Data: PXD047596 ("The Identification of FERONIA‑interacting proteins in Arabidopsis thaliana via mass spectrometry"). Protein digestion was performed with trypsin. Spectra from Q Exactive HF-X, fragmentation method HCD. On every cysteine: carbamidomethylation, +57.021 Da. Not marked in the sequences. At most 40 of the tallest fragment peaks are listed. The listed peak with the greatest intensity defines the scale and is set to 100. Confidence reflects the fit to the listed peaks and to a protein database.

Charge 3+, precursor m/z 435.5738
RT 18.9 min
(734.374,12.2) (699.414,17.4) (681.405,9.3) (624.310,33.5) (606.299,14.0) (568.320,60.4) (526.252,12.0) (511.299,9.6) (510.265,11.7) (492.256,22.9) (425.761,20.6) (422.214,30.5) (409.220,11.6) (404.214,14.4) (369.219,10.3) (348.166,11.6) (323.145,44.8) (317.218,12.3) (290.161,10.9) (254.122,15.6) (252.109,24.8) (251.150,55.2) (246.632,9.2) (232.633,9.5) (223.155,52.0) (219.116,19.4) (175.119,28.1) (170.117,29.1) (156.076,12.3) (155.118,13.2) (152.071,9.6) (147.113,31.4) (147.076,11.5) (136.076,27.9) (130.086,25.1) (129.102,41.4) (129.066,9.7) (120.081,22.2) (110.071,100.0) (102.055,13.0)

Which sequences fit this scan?
HITGTNIGGHAVK
Confidence: almost certain

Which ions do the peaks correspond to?
H immonium: 110.071
y1-H2O: 129.102
y1-NH3: 130.086
y1: 147.113
a2: 223.155
b5-H2O++: 246.632
b2: 251.150
internal GGH: 252.109
y3: 317.218
internal GGHA: 323.145
b4: 409.220
b5-H2O: 492.256
b5: 510.265
y5: 511.299
y6: 568.320
b6-H2O: 606.299
b6: 624.310
y7: 681.405

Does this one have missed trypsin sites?
No site was missed.